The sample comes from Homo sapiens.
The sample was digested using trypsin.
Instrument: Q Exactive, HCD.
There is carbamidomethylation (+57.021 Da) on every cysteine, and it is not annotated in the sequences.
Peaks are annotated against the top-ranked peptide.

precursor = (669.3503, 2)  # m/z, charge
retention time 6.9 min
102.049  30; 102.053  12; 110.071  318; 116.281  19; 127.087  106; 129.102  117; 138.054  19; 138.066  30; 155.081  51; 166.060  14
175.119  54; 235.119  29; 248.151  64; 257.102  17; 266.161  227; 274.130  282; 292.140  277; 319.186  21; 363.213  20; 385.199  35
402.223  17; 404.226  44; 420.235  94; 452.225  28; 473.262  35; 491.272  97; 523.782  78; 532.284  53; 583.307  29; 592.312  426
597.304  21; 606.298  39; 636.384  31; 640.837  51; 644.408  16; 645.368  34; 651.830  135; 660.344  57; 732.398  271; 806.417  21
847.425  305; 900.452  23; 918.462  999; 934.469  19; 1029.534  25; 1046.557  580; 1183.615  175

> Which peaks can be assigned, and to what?
- y1, 175.119
- y4, 404.226
- y5, 532.284
- y6, 645.368
- y7, 732.398
- y8, 847.425
- y9, 918.462
- y10, 1046.557
- y10 2+, 523.782
- y11, 1183.615
- y11 2+, 592.312
- y12 2+, 640.837
- b2, 155.081
- b3, 292.140
- b4, 420.235
- b5, 491.272
- b6, 606.298
- b8, 806.417
- b9, 934.469
- y9-H2O, 900.452
- y10-NH3, 1029.534
- y11-H2O 2+, 583.307
- b3-H2O, 274.130
- b4-H2O, 402.223
- b5-H2O, 473.262
- a2, 127.087
- precursor-H2O 2+, 660.344
- int PH, 235.119
- int HK, 266.161
- int PHK, 363.213
- int HKAD, 452.225
- immonium H, 110.071

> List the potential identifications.
GPHKADSIQGTAR - 99%

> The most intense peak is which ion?
The signal at m/z 918.462 is annotated y9: the last 9 residues (ADSIQGTAR), charge 1+.

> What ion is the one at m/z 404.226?
The signal at m/z 404.226 corresponds to y4, namely the last 4 residues (GTAR), charge 1+.

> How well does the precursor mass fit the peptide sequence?
The theoretical value, m/z 669.3497, yields a relative error of +1.0 ppm.